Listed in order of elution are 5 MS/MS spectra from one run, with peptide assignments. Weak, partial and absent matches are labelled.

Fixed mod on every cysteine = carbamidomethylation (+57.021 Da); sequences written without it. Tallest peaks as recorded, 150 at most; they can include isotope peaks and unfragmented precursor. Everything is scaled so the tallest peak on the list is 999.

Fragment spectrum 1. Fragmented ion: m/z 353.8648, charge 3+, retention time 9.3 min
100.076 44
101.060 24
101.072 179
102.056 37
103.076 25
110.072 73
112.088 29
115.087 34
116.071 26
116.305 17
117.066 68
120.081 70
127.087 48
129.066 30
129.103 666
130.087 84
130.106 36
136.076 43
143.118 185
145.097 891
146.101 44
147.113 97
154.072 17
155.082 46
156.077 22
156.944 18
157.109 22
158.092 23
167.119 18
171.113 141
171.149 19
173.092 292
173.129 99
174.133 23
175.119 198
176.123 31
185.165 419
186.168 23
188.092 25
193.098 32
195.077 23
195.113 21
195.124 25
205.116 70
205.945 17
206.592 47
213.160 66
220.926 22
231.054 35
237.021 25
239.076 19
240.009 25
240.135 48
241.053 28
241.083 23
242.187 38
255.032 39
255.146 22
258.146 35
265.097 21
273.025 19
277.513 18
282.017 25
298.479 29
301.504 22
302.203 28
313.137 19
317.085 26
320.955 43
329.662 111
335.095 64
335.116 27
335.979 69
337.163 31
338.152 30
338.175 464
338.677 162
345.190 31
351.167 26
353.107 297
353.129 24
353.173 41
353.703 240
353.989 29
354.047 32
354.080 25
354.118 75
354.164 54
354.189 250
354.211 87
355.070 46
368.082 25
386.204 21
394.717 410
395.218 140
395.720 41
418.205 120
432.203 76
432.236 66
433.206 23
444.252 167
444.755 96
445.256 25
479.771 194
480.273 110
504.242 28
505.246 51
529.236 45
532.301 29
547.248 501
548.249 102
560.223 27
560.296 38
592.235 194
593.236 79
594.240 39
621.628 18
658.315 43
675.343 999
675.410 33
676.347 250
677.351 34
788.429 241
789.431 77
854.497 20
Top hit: TAVIKENER (confidence 0.99)
PTMs: none
Monoisotopic mass: 1058.5720 Da
Species: Homo sapiens
Interpreted peaks:
y5	675.343
a2	145.097
y4	547.248
y5++	338.175
internal VI-CO	185.165
y6++	394.717
b2	173.092
y5 13C	676.347
y6	788.429
y1	175.119
y8++	479.771
internal AV-CO	143.118
y7++	444.252
y5++ 13C	338.677
internal AV	171.113
y6++ 13C	395.218
y3	418.205
y5-NH3++	329.662
y8++ 13C	480.273
y4 13C	548.249
y7++ 13C	444.755
y6 13C	789.431
internal VI	213.160
internal KE-H2O	240.135
b2-H2O	155.082
y4-H2O	529.236
a2 13C	146.101
y5-NH3	658.315
y6++ 13C2	395.720
internal IK	242.187
imm(E)	102.056
internal KE	258.146
y5 13C2	677.351
y1 13C	176.123
imm(R-NH3)	112.088
y7++ 13C2	445.256
internal VI-CO 13C	186.168
y1-NH3	158.092
y1-H2O	157.109
y6-NH3++	386.204

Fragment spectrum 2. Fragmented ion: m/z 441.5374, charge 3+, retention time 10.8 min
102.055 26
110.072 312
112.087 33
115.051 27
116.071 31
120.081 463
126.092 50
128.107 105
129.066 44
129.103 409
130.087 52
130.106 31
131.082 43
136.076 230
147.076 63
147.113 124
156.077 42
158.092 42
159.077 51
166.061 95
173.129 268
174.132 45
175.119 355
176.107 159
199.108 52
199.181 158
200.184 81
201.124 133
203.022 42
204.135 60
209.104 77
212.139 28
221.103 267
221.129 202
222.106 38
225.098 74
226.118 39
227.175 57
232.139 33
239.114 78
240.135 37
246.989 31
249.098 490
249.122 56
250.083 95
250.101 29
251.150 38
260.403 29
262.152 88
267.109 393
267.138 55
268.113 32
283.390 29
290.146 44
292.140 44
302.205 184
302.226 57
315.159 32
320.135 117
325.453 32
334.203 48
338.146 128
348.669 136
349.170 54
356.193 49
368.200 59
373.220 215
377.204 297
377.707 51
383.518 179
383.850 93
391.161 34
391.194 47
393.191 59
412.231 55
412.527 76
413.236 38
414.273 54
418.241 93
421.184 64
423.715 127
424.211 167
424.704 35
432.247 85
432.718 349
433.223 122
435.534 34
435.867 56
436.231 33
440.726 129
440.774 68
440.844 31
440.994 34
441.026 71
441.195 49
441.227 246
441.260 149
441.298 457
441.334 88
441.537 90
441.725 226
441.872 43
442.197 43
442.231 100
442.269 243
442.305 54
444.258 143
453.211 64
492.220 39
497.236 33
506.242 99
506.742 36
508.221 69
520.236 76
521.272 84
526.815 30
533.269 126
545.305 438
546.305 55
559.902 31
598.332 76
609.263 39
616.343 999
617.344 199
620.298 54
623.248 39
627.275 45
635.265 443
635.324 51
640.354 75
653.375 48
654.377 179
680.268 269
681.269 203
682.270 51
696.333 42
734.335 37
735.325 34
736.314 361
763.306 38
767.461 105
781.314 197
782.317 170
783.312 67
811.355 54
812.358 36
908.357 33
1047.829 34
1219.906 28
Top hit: SSHSLDYDKDR (confidence 0.99)
PTMs: none
Monoisotopic mass: 1321.5899 Da
Species: Homo sapiens
Interpreted peaks:
y1	175.119
imm(H)	110.072
imm(Y)	136.076
y9+++	383.518
y5++	348.669
y4	533.269
y8++	506.242
y9+++ 13C	383.850
y3	418.241
prec+++	441.537
y10+++	412.527
a2	147.076
prec-NH3+++	435.867
y4++	267.138
y6	811.355
y5++ 13C	349.170
b6	627.275
y2	290.146
prec+++ 13C	441.872
y1-NH3	158.092
y5	696.333
b6-H2O	609.263
y6 13C	812.358
y8++ 13C	506.742
prec-H2O+++	435.534
y8-H2O++	497.236
imm(R-NH3)	112.087

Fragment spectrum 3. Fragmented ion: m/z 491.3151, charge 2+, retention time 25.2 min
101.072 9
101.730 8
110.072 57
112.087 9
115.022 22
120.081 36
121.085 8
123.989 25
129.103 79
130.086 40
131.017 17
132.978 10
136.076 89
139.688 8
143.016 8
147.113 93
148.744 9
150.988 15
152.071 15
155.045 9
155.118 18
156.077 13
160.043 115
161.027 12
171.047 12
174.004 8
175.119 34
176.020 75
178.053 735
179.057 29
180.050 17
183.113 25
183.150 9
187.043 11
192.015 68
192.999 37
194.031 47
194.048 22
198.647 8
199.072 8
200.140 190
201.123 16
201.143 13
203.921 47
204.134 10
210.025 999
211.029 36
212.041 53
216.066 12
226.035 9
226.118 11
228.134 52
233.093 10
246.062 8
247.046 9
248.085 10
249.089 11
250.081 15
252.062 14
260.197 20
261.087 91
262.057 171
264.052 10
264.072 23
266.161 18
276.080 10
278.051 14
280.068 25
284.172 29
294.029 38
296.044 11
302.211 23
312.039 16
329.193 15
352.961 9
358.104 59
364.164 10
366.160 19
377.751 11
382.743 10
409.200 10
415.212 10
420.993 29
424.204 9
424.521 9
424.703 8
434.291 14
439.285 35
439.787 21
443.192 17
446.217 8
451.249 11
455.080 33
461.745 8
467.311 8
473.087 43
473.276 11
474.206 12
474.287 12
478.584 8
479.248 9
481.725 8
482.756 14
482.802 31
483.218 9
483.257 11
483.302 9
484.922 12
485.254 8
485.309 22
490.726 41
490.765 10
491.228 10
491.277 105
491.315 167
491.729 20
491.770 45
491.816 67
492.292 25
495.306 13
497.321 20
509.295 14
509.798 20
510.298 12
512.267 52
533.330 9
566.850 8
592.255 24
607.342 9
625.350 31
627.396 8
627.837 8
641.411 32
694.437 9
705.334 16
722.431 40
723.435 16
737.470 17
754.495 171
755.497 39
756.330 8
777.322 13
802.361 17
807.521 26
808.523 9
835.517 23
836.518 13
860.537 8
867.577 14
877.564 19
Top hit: NIIRPQLK (confidence 0.99)
PTMs: none
Monoisotopic mass: 980.6131 Da
Species: Homo sapiens
Interpreted peaks:
a2	200.140
y6	754.495
prec++	491.315
y1	147.113
y1-H2O	129.103
prec++ 13C	491.816
b2	228.134
y1-NH3	130.086
b6	722.431
y6 13C	755.497
y5	641.411
prec-NH3++	482.802
a7	807.521
b7	835.517
y4	485.309
y2	260.197
b4	497.321
y6-NH3	737.470
b6 13C	723.435
y7++	434.291
y7	867.577
b7 13C	836.518
a2 13C	201.143
y6++	377.751
imm(R-NH3)	112.087
prec-NH3++ 13C	483.302
a6	694.437
a7 13C	808.523
imm(Q)	101.072

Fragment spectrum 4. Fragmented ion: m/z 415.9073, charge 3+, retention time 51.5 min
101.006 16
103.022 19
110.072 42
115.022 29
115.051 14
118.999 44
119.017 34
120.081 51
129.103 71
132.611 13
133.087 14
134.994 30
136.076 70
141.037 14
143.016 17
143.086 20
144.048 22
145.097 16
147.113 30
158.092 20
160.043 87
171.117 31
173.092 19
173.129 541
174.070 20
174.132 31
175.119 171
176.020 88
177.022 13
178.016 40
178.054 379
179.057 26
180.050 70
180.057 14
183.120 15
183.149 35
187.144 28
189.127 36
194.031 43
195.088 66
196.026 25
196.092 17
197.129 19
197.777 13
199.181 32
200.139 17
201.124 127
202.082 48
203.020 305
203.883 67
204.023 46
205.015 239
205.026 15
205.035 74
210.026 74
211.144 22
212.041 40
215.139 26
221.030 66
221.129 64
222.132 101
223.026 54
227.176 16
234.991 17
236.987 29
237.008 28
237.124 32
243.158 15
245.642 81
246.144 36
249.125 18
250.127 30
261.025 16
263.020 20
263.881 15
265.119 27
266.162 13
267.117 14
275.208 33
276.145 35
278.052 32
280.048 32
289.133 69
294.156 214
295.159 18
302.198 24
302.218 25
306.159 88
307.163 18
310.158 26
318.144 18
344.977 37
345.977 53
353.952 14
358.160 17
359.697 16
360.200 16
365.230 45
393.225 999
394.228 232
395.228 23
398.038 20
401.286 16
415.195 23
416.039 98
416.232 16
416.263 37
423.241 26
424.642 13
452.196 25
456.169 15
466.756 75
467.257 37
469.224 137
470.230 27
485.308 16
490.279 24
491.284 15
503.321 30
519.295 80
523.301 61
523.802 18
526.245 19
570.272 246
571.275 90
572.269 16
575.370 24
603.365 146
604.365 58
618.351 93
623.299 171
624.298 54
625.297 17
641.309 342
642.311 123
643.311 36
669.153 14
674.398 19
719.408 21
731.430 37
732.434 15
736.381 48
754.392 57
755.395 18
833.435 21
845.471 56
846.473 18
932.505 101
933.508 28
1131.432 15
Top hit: SLLSNLDEVKK (confidence 0.99)
PTMs: none
Monoisotopic mass: 1244.6976 Da
Species: Homo sapiens
Interpreted peaks:
a2	173.129
b2	201.124
y8	932.505
y5	618.351
y8++	466.756
y1-H2O	129.103
y9++	523.301
y7	845.471
y6	731.430
y8++ 13C	467.257
y2	275.208
a2 13C	174.132
y1	147.113
y4	503.321
y8 13C	933.508
y7++	423.241
y9++ 13C	523.802
y7 13C	846.473
y4-H2O	485.308
y4-H2O++	243.158
y6 13C	732.434
Probable second peptide in the scan: HGVVPLATYMR/3 at m/z 415.23, with y1 175.119, b2 195.088, b3 294.156, y2 306.159, b4 393.225, y3 469.224, b5 490.279, y4 570.272, b6 603.365, y5 641.309, b7 674.398, y6 754.392

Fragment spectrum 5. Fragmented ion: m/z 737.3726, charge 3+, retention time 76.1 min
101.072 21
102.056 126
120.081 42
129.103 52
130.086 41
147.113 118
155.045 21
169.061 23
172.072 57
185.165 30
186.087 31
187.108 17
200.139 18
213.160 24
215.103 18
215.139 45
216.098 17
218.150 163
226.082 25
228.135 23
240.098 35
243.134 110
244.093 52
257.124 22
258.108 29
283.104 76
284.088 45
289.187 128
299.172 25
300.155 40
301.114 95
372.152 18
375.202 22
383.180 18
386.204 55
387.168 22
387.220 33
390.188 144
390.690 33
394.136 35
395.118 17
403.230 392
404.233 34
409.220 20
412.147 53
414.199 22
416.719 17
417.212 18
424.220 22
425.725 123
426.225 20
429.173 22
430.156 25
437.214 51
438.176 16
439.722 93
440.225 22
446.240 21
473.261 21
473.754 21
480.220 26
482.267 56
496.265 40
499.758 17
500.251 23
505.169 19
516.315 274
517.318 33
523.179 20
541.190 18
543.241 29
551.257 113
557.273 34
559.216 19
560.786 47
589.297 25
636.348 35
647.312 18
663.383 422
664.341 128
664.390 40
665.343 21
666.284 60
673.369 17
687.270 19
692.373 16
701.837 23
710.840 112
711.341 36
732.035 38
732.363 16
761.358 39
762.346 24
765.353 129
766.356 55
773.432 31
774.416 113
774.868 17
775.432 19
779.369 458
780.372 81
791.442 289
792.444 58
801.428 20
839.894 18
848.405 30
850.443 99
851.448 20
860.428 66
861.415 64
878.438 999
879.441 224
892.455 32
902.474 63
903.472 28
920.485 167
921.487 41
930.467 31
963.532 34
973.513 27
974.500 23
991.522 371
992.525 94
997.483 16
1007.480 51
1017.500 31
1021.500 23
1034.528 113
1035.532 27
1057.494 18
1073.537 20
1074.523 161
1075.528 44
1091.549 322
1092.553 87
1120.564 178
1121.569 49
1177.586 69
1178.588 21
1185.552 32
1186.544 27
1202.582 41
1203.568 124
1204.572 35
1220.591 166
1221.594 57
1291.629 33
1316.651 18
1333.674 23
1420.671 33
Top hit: TAFTSEQLLELEKEFHCK (confidence 0.65)
Interpreted peaks:
b8	878.438
b9	991.522
b8 13C	879.441
b10	1120.564
b7	765.353
imm(E)	102.056
y1	147.113
a8	850.443
b9 13C	992.525
b8-H2O	860.428
b8-NH3	861.415
b7 13C	766.356
y1-H2O	129.103
b10 13C	1121.569
imm(F)	120.081
y9-NH3	1202.582
y1-NH3	130.086
a9	963.532
y6	848.405
b9-H2O	973.513
y7-H2O++	480.220
b9-NH3	974.500
imm(Q)	101.072
a8 13C	851.448
b14-H2O++	801.428
y8-NH3	1073.537

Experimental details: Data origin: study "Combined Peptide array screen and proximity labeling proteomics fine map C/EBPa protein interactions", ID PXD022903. The sample was sourced from Homo sapiens. The study maps protein interactions of the transcription factor C/EBPα in myeloid cells, combining peptide array pulldowns (PRISMA) with BioID proximity labeling. In BioID, NB4 cells expressing doxycycline-inducible C/EBPα fused to the BirA* biotin ligase (isoforms p42, p30, and an arginine-to-leucine mutant of p30) are compared with cells expressing the ligase only or with non-induced cells. Recorded for this sample: strain: NB4; material: cells; genotype: BirA* ligase only (control); extract: neutravidin pulldown of biotinylated proteins; method: BioID, label-free DDA, Q Exactive HF-X. The enzyme used for digestion was trypsin. Fragmentation method: HCD.